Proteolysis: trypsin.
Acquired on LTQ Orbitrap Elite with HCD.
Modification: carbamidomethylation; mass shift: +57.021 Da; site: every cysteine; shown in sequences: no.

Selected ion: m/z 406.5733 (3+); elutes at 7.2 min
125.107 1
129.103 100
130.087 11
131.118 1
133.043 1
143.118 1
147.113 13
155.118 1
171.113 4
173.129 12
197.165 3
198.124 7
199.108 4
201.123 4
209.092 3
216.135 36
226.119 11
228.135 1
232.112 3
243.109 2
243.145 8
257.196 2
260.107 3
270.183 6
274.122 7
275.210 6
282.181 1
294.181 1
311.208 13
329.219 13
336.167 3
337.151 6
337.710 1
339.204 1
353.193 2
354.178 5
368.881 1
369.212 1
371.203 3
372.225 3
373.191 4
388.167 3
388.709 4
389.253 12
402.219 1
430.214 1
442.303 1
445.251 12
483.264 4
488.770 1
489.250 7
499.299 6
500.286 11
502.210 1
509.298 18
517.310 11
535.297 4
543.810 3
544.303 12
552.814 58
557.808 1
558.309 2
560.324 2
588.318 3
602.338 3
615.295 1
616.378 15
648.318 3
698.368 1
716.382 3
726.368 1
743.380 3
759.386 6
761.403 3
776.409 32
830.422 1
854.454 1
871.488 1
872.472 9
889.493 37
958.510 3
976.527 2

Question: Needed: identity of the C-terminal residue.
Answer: Lysine, K.

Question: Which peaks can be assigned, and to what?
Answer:
147.113: y1 +K
275.210: y2 +K
389.253: y3 +N
517.310: y4 +Q
616.378: y5 +V
776.409: y6 +C
388.709: y6²⁺
889.493: y7 +L
445.251: y7²⁺
509.298: y8²⁺ +K
552.814: y9²⁺ +S
368.881: y9³⁺
201.123: b2 +LS
329.219: b3 +K
442.303: b4 +L
602.338: b5 +C
129.103: y1-H2O
130.087: y1-NH3
257.196: y2-H2O
372.225: y3-NH3
499.299: y4-H2O
500.286: y4-NH3
759.386: y6-NH3
872.472: y7-NH3
543.810: y9-H2O²⁺
544.303: y9-NH3²⁺
311.208: b3-H2O
173.129: a2
198.124: internal SK-H2O
216.135: internal SK
228.135: internal VQ
232.112: internal CV-CO
243.109: internal QN
243.145: internal NK
260.107: internal CV
274.122: internal LC
371.203: internal QNK
373.191: internal LCV
388.167: internal CVQ
402.219: internal KLC
489.250: internal SKLC
502.210: internal CVQN
133.043: C(cam) immonium
369.212: y9³⁺ iso1

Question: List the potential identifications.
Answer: LSKLCVQNKK
Posterior probability: 0.99
Competing matches: none in contention